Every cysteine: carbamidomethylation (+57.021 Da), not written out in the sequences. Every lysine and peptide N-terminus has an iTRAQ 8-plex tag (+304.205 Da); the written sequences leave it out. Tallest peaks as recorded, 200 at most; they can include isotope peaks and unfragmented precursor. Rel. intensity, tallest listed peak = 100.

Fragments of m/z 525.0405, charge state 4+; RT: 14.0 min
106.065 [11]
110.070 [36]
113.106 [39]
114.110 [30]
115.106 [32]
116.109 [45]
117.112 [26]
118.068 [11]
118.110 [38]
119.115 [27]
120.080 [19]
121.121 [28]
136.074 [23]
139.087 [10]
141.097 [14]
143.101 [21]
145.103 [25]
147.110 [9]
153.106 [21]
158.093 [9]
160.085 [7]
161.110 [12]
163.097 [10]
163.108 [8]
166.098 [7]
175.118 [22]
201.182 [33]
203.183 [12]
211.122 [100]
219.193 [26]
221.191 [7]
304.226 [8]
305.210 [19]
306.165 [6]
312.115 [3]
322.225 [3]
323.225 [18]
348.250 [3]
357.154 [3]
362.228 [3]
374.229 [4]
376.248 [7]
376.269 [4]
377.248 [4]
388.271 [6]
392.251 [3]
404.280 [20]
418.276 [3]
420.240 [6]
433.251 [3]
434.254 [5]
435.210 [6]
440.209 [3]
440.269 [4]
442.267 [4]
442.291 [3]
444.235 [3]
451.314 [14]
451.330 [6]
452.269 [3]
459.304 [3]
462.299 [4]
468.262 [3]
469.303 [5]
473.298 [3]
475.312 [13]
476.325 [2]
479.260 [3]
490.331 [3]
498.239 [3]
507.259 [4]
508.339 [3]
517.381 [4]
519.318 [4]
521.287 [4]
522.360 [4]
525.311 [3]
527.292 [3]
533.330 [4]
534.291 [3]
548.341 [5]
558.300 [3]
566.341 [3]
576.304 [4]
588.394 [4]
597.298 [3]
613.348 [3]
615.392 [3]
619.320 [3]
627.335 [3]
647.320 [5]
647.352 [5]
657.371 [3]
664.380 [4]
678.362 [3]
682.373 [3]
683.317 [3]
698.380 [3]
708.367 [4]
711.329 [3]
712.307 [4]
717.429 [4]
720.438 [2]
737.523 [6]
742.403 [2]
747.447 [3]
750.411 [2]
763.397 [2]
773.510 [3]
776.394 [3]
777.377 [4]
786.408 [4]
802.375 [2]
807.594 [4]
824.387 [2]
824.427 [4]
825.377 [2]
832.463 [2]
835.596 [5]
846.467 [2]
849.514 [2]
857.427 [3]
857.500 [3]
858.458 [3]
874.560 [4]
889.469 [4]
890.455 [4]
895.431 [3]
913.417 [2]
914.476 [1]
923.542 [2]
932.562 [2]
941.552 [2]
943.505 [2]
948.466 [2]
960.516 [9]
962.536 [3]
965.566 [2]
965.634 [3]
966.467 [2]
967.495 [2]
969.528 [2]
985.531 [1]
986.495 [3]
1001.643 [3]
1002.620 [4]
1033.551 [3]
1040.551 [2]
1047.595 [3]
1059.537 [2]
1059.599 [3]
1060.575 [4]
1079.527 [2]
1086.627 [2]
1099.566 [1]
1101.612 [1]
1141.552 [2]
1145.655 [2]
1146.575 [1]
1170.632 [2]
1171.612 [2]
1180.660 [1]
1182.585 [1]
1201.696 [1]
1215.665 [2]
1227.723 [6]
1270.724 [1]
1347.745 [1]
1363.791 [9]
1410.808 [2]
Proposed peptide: HKQEAALFEEMR, probability 0.90
Theoretical neutral mass: 2096.1298 Da | Precursor mass error: +1.5 ppm | Bonds covered: 9 of 11 | Protein: Signal recognition particle 54 kDa protein (Ahy_B05g074560, A0A444YZJ2) | Residues: 195-206 | Organism: Arachis hypogaea | Neutral mass: 2096.133 Da
Peak annotations: 110.070 (imm. H); 113.106 (reporter ion); 114.110 (reporter ion); 115.106 (reporter ion); 116.109 (reporter ion); 117.112 (reporter ion); 118.110 (reporter ion); 119.115 (reporter ion); 121.121 (reporter ion); 158.093 (y1-NH3); 175.118 (y1); 305.210 (cleaved tag); 306.165 (y2); 435.210 (y3); 442.267 (b1); 566.341 (b4++); 824.387 (y6); 874.560 (b2); 895.431 (y7); 948.466 (y8-H2O); 966.467 (y8); 1002.620 (b3)

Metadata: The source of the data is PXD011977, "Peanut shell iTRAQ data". Source species: Arachis hypogaea. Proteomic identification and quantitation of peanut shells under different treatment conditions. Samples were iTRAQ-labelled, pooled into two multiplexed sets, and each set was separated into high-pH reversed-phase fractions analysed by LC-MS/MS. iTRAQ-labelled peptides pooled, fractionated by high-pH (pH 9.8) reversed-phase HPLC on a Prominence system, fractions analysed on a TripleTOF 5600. Protease used: trypsin. Note that the instrument was TripleTOF 5600.